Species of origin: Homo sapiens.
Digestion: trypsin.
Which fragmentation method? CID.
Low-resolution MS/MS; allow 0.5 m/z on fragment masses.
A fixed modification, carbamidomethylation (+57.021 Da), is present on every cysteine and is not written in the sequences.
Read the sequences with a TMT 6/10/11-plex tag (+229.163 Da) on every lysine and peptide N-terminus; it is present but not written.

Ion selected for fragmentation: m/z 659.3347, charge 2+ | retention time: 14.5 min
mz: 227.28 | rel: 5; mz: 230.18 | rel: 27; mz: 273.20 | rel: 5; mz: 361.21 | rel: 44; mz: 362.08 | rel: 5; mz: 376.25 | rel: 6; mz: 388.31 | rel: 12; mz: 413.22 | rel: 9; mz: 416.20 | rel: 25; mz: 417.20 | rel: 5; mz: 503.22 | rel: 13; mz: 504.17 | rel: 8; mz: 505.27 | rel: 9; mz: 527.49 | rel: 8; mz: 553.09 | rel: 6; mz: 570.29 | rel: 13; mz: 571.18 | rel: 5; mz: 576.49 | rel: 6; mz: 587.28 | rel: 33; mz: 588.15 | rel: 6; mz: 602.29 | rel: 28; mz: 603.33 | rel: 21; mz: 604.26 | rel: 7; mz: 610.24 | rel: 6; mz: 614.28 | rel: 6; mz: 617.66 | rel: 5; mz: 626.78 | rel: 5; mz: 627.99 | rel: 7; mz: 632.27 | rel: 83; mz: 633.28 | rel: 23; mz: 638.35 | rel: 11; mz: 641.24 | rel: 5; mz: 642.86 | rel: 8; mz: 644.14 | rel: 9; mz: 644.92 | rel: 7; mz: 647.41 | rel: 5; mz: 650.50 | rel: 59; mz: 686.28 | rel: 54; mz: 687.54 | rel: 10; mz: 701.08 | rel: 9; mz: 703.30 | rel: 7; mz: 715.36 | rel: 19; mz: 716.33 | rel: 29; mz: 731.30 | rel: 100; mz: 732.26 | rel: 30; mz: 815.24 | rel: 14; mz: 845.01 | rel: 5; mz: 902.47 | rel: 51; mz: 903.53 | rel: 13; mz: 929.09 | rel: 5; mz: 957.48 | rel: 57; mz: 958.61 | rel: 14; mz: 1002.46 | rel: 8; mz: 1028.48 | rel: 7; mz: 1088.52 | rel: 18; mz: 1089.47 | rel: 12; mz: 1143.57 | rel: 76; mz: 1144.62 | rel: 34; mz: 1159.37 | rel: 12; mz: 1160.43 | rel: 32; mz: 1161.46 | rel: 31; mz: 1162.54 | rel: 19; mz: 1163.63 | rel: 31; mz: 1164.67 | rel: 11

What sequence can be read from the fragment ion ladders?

For precursor m/z 659.3347 and charge 2+: neutral mass 1316.655 Da.

The y series goes from the C-terminus, and its starting value is water plus a proton (19.018):
y 361.21: +342.19 = tentatively R + W, order unknown
y 587.28: +226.07 = tentatively E + P, or L/I + L/I, order unknown
y 686.28: +99.00 = V
y 815.24: +128.96 = E
y 902.47: +87.23 = S
From the final y ion to the full peptide (MH+): 415.19 = W with the terminal +229.16

b series | from N-terminus | start H+ (1.007):
b1 416.20: +415.19 = W with the terminal +229.16
b2 503.22: +87.02 = S
b3 632.27: +129.05 = E
b4 731.30: +99.03 = V
b6 957.48: +226.18 = tentatively E + P, or L/I + L/I, order unknown
b7 1028.48: +71.00 = A
b8 1143.57: +115.09 = D
End of the b ladder to MH+ - H2O: 156.08 = R

What the steps support is WSEV(226.18 Da)ADR; they leave the rest open.

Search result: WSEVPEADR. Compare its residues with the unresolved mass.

- PE: calculated 226.095, observed 226.18
Calculated mass 1316.656 Da; observed 1316.655 Da.

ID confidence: firm
Peak annotations: 361.21 -> y3+, 587.28 -> y5+, 686.28 -> y6+, 815.24 -> y7+, 902.47 -> y8+, 416.20 -> b1+, 503.22 -> b2+, 632.27 -> b3+, 731.30 -> b4+, 957.48 -> b6+, 1028.48 -> b7+, 1143.57 -> b8+, 273.20 -> y2-NH3+, 570.29 -> y5-NH3+, 614.28 -> b3-H2O+, 388.31 -> a1+, 703.30 -> a4+, 650.50 -> precursor-H2O++, 362.08 -> y3+ isotope, 417.20 -> b1+ isotope, 571.18 -> y5-NH3+ isotope, 588.15 -> y5+ isotope, 633.28 -> b3+ isotope, 732.26 -> b4+ isotope, 903.53 -> y8+ isotope, 958.61 -> b6+ isotope, 1144.62 -> b8+ isotope